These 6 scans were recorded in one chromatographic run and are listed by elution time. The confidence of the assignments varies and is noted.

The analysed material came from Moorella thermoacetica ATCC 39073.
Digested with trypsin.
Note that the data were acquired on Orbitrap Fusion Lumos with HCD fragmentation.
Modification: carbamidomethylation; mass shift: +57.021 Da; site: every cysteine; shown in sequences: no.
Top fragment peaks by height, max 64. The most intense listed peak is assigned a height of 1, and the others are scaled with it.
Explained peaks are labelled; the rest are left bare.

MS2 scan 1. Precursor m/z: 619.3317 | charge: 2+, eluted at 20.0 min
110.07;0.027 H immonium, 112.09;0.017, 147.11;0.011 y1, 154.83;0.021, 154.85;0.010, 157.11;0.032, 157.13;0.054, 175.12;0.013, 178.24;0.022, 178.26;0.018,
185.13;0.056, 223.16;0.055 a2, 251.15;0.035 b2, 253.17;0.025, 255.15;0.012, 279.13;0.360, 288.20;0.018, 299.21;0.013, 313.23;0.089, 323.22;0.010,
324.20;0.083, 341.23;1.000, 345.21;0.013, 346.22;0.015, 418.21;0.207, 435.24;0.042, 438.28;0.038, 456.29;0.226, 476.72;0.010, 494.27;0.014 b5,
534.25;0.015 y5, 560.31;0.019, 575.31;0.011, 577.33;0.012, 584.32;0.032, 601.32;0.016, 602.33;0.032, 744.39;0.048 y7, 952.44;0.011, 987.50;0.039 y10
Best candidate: HISGVPITDNGK, outside chance, 35%

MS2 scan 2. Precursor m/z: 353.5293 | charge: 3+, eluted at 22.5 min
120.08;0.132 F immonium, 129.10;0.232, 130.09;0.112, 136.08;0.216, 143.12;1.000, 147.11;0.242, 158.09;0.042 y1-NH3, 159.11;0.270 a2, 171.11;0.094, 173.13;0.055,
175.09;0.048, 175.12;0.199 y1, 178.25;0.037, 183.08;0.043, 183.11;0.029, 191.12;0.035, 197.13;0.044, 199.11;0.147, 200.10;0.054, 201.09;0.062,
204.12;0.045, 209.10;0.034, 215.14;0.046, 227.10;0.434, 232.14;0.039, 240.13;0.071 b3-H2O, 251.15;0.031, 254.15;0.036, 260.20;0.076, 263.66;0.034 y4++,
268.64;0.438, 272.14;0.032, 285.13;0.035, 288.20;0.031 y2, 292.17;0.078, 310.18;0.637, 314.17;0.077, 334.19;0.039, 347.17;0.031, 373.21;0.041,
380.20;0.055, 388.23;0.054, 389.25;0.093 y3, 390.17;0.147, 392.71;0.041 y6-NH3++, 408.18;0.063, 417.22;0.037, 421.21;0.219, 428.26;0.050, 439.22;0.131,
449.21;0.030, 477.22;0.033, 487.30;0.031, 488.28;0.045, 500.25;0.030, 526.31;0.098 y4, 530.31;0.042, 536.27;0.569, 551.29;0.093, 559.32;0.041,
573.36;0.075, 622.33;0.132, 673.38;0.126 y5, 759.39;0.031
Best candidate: SVAQFHTLR, probable, 85%
Modifications: none; Calculated monoisotopic mass: 1057.5669 Da; Share of listed intensity explained: 15%; Backbone bonds with an ion: 5 of 8; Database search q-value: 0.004

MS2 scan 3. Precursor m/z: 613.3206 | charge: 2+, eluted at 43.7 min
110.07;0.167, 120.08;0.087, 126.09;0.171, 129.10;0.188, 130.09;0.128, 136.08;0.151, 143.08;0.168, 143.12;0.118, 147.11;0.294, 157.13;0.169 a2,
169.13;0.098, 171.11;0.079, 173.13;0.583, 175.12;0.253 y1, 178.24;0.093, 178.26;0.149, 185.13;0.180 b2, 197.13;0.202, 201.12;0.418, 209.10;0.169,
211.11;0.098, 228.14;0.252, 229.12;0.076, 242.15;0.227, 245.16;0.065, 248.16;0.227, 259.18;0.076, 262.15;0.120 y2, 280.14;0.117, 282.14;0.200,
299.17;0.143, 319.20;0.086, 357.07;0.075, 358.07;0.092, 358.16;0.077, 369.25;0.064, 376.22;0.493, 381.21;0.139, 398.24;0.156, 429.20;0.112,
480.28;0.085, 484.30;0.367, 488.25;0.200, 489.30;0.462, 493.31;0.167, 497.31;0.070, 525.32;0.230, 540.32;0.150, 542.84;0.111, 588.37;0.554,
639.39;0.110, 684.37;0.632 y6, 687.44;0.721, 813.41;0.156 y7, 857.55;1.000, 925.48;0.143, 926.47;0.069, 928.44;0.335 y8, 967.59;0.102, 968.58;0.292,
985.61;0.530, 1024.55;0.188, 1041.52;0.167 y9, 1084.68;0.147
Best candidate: LAIDEPVPESR, probable, 90%
Modifications: none; Calculated monoisotopic mass: 1224.6350 Da; Share of listed intensity explained: 15%; Backbone bonds with an ion: 6 of 10; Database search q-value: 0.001

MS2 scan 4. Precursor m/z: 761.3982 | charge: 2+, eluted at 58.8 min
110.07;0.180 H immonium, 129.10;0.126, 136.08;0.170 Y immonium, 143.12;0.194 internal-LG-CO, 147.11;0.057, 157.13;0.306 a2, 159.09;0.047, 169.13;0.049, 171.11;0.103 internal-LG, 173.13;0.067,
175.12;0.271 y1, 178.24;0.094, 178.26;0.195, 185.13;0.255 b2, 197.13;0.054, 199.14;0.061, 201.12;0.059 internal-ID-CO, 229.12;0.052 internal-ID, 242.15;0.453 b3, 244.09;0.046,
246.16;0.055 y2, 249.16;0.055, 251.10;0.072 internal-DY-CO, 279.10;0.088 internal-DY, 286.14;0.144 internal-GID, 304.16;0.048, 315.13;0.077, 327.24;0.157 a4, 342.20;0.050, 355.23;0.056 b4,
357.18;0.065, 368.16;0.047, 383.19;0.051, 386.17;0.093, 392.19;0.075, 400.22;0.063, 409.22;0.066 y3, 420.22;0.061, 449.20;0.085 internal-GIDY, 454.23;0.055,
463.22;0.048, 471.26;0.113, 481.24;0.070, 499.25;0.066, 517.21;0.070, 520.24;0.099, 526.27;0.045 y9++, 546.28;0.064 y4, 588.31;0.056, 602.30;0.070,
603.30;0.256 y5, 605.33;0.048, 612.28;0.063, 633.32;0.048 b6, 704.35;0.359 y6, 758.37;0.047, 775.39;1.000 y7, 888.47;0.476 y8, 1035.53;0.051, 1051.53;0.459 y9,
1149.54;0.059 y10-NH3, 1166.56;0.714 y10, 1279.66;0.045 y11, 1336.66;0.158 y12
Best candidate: ALGIDYIATGHYAR at M+1, secure, 99%
Modifications: none; Calculated monoisotopic mass: 1519.7783 Da; Share of listed intensity explained: 73%; Backbone bonds with an ion: 12 of 13; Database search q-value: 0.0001

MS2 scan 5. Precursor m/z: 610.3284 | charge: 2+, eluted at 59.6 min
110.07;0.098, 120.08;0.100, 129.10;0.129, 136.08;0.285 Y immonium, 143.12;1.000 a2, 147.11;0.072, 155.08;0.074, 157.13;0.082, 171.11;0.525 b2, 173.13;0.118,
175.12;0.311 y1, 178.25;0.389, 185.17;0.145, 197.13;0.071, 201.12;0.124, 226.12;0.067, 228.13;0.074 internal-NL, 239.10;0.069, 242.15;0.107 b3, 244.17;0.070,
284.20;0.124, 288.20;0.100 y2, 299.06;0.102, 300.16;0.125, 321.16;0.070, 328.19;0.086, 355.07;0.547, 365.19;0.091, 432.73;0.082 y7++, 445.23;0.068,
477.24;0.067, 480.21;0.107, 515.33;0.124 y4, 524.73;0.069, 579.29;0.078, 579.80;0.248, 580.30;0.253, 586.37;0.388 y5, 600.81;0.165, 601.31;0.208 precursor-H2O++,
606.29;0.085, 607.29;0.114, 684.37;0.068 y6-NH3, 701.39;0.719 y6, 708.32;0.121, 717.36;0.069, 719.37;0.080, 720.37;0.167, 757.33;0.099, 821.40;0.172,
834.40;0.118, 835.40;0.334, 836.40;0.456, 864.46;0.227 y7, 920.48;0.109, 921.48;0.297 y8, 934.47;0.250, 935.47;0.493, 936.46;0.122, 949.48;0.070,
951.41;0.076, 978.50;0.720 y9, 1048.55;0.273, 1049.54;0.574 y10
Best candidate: GLAGGYN[+0.9840]ANLIR, secure, 99%
Modifications: deamidation on N7; Calculated monoisotopic mass: 1218.6357 Da; Share of listed intensity explained: 45%; Backbone bonds with an ion: 9 of 11; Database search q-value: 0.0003

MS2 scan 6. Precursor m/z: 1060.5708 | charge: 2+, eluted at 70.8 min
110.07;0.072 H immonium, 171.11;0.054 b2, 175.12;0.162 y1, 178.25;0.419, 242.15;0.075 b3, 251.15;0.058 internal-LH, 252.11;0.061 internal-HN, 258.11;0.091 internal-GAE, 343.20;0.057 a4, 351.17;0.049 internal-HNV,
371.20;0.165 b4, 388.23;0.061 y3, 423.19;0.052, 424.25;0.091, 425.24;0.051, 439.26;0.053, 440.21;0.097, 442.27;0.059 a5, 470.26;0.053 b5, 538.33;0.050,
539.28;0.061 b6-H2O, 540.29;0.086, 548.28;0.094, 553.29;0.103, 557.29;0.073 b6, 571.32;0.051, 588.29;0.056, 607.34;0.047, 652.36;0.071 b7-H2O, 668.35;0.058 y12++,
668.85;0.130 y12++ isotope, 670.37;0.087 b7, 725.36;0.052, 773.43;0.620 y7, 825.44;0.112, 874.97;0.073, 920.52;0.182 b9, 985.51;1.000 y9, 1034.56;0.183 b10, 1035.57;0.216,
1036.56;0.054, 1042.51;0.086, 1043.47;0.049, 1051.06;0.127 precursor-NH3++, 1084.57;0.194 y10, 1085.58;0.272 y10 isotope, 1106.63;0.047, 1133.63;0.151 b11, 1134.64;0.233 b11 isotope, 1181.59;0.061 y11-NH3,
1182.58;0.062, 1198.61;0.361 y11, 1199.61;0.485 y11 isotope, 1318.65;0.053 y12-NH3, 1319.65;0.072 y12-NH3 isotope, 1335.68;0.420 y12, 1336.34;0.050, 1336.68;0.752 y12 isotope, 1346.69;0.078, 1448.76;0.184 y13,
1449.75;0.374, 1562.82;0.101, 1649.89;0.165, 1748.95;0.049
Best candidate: LGAEVSLLHNVPDGTNINVR at M+2, secure, 98%
Modifications: none; Calculated monoisotopic mass: 2117.1229 Da; Share of listed intensity explained: 71%; Backbone bonds with an ion: 13 of 19; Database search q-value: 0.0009